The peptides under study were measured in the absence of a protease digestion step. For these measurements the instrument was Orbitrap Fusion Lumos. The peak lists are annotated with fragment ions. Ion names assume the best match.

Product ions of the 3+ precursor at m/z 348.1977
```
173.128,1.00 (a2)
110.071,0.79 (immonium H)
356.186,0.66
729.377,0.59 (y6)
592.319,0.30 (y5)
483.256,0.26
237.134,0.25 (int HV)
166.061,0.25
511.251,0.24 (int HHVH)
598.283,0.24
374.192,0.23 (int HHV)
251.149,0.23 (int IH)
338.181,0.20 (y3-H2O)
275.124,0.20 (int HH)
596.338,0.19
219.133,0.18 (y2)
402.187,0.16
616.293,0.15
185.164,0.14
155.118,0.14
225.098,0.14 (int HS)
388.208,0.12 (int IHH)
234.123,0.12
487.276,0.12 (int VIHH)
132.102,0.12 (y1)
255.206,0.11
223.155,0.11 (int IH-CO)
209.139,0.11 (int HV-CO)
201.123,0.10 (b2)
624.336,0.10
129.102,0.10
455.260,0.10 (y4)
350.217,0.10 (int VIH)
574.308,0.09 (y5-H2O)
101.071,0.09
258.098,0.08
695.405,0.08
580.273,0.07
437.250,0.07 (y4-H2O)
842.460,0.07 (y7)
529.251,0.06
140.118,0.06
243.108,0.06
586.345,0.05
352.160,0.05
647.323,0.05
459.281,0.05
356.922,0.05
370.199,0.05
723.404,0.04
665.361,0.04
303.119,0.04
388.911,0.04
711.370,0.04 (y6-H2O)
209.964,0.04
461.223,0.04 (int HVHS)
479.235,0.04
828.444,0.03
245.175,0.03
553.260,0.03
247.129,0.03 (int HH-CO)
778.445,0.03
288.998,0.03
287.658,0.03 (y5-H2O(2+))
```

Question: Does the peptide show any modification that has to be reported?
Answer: None.

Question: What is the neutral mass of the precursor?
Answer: Take the m/z, subtract 1.00728, multiply what remains by 3, and you get 1041.571 Da.

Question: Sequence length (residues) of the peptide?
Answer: 9 residues long.

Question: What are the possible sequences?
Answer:
1. TVIHHVHSL (very strong, 99%)

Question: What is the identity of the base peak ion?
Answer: What appears at m/z 173.128 is a2, namely the first 2 residues (TV), charge 1+, minus CO.